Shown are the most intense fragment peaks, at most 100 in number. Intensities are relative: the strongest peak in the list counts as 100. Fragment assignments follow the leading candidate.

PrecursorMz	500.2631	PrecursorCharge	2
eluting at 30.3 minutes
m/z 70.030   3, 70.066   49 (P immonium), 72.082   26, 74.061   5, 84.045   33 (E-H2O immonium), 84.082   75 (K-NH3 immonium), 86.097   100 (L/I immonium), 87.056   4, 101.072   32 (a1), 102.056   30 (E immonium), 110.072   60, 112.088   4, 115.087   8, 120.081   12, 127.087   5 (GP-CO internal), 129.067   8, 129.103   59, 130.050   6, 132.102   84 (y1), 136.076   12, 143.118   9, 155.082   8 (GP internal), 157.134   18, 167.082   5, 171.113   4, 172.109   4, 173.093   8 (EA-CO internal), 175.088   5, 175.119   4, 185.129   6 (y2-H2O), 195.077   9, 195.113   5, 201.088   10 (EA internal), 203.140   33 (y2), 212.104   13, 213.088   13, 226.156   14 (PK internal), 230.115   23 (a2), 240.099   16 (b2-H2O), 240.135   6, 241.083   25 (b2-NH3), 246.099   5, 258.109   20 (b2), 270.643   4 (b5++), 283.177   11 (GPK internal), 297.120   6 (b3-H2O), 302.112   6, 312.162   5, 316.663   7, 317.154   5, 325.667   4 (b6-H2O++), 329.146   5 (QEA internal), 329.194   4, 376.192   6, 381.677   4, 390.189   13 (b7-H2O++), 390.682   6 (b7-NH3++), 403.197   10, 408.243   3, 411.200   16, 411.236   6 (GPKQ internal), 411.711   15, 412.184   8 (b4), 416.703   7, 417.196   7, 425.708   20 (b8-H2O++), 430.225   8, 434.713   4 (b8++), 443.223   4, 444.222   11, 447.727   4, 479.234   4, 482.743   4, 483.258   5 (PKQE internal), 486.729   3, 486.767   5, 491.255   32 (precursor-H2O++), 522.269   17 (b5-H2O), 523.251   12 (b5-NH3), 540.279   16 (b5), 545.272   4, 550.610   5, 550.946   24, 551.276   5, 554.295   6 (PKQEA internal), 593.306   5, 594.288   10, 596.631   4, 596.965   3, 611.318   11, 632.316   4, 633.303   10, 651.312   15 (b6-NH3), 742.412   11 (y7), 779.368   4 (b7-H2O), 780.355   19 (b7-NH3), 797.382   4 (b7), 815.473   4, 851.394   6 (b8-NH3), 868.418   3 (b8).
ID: QEGPKQEAL
Assignment confidence: 0.99
Modifications: none
Share of listed intensity explained: 60%
Bonds covered: 5 of 8
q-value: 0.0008

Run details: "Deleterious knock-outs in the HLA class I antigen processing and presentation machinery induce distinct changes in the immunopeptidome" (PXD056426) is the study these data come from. Organism(s): Homo sapiens. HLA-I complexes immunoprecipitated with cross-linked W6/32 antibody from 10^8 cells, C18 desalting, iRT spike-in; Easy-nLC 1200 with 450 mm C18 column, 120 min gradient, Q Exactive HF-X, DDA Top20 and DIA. Experimental condition: strain: HAP1; material: cultured cells; extract: HLA class I immunopeptides (W6/32 immunoprecipitation). Keep in mind that nobody digested this sample with a protease before measuring it. MS/MS fragmentation: HCD.